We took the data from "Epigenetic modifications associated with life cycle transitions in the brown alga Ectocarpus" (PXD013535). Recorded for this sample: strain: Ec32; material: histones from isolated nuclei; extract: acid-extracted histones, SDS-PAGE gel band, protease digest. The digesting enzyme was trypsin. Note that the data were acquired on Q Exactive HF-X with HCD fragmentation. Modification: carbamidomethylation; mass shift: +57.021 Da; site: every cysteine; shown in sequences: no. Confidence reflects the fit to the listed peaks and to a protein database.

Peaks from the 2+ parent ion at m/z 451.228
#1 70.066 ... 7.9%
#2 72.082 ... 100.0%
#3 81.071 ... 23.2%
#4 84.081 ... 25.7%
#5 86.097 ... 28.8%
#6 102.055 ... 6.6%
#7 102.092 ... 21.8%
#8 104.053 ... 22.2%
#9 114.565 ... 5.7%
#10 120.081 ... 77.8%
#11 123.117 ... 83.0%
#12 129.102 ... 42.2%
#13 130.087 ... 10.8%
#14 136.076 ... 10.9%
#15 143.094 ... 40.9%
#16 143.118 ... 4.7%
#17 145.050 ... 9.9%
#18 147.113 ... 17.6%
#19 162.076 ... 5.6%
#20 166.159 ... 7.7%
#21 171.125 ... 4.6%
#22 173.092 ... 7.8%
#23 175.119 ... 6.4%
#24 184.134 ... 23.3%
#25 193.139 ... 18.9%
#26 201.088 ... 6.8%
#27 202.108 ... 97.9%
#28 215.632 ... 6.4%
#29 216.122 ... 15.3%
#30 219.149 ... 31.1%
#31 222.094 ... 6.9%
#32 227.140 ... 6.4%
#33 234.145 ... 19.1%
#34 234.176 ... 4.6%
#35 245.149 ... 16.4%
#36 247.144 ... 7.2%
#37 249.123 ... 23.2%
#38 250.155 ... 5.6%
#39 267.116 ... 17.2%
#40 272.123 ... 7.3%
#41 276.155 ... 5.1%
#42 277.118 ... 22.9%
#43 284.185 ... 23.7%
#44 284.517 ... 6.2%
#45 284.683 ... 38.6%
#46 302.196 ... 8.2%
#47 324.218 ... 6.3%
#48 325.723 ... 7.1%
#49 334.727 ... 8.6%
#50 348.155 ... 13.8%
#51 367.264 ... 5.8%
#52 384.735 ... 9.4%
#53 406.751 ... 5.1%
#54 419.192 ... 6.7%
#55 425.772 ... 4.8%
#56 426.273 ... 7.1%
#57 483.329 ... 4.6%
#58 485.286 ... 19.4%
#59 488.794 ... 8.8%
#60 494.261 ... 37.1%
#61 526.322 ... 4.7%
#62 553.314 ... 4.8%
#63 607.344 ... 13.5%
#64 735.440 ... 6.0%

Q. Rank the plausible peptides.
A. MYAFLEK
ID confidence: fairly high

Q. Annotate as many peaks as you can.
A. {"84.081": "K-17 immonium", "86.097": "L/I immonium", "102.055": "E immonium", "104.053": "M immonium", "120.081": "F immonium", "129.102": "y1-18", "130.087": "y1-17", "136.076": "Y immonium", "147.113": "y1", "267.116": "a2", "276.155": "y2", "607.344": "y5"}

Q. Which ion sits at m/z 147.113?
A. m/z 147.113, ion y1, the last residue (K), charge 1+.